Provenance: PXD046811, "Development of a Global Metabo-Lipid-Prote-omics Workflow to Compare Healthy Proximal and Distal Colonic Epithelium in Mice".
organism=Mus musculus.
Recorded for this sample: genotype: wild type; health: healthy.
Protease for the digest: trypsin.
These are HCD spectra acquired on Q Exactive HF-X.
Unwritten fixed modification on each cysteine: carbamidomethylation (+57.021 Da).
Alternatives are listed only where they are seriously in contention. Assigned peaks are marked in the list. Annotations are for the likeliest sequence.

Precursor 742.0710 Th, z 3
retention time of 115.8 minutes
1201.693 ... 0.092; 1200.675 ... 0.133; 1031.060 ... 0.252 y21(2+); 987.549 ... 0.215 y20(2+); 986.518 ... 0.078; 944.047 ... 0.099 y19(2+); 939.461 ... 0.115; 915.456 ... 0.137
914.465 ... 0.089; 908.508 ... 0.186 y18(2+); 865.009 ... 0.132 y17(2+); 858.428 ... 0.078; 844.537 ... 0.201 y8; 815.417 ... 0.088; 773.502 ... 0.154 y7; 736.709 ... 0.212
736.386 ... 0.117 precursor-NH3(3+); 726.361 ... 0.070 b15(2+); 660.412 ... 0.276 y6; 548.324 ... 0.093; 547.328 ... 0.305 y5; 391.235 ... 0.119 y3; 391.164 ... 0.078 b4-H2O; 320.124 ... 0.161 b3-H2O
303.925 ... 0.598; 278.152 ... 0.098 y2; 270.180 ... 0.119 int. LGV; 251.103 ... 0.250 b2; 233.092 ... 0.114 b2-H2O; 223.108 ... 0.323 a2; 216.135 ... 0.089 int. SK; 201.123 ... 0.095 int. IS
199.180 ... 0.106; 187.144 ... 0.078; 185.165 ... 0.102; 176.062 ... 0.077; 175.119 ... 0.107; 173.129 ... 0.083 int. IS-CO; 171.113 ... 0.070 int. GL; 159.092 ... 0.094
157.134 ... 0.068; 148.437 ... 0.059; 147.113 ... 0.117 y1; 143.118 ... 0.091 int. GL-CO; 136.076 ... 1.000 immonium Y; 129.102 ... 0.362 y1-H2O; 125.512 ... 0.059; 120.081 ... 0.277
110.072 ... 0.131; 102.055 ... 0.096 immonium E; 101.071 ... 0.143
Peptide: YSSASEAISKADGLAILGVLMK
How sure: 99%
Formula: C98H166N24O32S; Monoisotopic mass: 2223.1821 Da; Precursor mass error: +4.1 ppm; Intensity explained: 64%; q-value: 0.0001; Order taken from the database: E6-L14, G18-V19